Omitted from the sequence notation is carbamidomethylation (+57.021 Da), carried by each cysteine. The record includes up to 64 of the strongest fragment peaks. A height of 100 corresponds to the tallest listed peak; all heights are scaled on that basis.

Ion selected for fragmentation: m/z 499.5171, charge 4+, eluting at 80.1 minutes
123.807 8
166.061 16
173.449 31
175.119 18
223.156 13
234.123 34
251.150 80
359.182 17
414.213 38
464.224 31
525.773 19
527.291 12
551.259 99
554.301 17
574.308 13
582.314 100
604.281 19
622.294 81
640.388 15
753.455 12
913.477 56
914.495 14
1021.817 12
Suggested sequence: LHYLLLHTDGPLASSW(ox)R (confidence 75%) or another sequence or form (confidence 25%)
Observed mass: 1994.039 Da
Identified fragments:
  582.314 b10 2+
  551.259 y4
  622.294 y5
  251.150 b2
  414.213 b3
  464.224 y3
  604.281 y5-H2O
  175.119 y1
  359.182 y6-H2O 2+
  640.388 b5
  223.156 a2
  527.291 b4
  753.455 b6

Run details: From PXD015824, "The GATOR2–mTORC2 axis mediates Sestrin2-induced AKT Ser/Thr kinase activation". The sample was sourced from Homo sapiens. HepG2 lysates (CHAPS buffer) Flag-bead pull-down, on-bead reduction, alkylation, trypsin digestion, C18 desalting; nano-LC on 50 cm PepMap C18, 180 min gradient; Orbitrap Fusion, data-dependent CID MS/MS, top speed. Sample details: strain: HepG2; material: cell lysate; extract: anti-Flag pull-down; time: 24 h after adenovirus. For digestion, trypsin was used. Measured on Orbitrap Fusion (HCD).